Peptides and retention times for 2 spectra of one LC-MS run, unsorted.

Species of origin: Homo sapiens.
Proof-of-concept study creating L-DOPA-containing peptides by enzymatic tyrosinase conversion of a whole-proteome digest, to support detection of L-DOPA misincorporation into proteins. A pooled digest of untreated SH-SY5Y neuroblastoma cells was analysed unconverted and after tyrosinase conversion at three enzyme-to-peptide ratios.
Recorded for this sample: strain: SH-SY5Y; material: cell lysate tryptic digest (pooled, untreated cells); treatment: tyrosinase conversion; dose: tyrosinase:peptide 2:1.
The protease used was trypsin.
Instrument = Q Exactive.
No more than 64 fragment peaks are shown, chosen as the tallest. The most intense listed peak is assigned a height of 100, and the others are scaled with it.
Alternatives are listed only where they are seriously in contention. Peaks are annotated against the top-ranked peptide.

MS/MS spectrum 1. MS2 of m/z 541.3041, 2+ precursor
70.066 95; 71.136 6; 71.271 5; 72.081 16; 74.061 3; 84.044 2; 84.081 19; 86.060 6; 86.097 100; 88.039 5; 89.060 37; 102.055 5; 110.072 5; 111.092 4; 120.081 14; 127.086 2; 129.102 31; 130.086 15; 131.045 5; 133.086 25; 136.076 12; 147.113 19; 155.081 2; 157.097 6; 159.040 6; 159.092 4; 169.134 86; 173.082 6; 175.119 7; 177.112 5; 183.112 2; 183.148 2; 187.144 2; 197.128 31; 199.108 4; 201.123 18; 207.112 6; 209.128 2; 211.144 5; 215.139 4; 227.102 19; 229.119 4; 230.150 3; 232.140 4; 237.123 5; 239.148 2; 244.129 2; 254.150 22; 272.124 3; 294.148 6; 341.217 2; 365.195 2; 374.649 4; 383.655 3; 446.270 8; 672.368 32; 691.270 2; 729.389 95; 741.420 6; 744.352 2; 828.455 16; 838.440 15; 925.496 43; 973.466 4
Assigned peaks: imm. P (70.066); imm. V (72.081); imm. T (74.061); imm. E-H2O (84.044); imm. L/I (86.097); imm. E (102.055); internal GP-CO (127.086); a1 (129.102); internal GP (155.081); b1 (157.097); internal PV-CO (169.134); y1 (175.119); internal TL-CO (187.144); internal PV (197.128); internal PE-CO (199.108); internal TL (215.139); internal PE (227.102); y2 (232.140); b2 (254.150); y7++ (365.195); y4 (446.270); y6 (672.368); y7 (729.389); y8 (828.455); y9 (925.496)
Putative peptide: (carb)-IPVGPETLGR
Reliability: 85%
RT (min): 82.3

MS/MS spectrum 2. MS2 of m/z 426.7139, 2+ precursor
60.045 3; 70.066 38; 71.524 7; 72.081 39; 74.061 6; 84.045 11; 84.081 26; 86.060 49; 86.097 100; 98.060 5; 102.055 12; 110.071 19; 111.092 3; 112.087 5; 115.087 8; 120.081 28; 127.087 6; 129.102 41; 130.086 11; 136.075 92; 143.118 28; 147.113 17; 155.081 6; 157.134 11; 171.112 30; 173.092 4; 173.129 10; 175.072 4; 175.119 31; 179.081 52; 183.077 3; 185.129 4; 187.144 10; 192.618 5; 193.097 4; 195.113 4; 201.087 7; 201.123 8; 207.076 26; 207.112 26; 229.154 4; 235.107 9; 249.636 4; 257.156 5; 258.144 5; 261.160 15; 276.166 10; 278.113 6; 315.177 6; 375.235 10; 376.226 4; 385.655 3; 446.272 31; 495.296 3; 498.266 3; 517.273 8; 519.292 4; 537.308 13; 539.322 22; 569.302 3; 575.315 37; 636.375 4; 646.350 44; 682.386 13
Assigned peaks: imm. V (72.081); imm. T (74.061); imm. E-H2O (84.045); imm. E (102.055); imm. R-NH3 (112.087); imm. Y (136.075); y1 (175.119); a1 (179.081); b1 (207.076); y2 (276.166); b2 (278.113); y3 (375.235); y4 (446.272); y5 (575.315); y6 (646.350)
Putative peptide: (carb)-YAEAVTR
Reliability: 85%
RT (min): 57.5